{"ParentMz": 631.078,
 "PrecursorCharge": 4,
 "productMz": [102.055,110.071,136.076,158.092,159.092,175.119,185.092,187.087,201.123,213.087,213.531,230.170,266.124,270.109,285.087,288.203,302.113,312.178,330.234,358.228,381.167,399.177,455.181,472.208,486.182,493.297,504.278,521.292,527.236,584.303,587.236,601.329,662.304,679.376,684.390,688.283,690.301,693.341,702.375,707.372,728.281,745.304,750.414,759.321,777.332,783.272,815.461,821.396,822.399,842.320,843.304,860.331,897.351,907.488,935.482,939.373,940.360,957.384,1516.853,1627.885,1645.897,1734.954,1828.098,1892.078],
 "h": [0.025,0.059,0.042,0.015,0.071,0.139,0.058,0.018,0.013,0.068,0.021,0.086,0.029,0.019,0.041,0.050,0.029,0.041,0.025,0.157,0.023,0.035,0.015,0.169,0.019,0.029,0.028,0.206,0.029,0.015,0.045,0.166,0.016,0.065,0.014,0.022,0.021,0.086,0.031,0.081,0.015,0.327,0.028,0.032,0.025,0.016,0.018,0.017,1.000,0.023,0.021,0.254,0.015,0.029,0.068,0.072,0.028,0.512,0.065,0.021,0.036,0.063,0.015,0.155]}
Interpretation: NFHQYSVEGGK(tmt)ETLTPSELR (confidence 99%)
Theoretical neutral mass: 2520.2812 Da
From protein: Protein S100-A14 (S100A14, Q9HCY8)
Protein positions: 28-47
Measured neutral mass: 2520.283 Da
Order not fixed by the main ion series: N1-H3, G9-T13, S17-E18
Fragment annotation: 175.119 [y1 +R], 288.203 [y2 +L], 504.278 [y4 +SE], 601.329 [y5 +P], 702.375 [y6 +T], 815.461 [y7 +L], 1516.853 [y12], 1645.897 [y13 +E], 399.177 [b3 +NFH], 527.236 [b4 +Q], 690.301 [b5 +Y], 777.332 [b6 +S], 158.092 [y1-NH3], 584.303 [y5-NH3], 750.414 [y12-NH3^2], 1627.885 [y13-H2O], 907.488 [y15-H2O^2], 381.167 [b3-H2O], 759.321 [b6-H2O], 662.304 [a5], 102.055 [imm E], 110.071 [imm H], 136.076 [imm Y], 230.170 [intact tag]

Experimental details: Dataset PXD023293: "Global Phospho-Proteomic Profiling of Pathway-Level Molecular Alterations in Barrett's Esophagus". The biological material was derived from Homo sapiens. Sample conditions: material: esophageal biopsy; multiplexed: Barrett's esophagus, paired adjacent normal and non-Barrett's control biopsies. The protease here was trypsin. Acquisition instrument: Q Exactive HF-X. Fragments with a clear isotope pattern were recalculated as singly charged ions.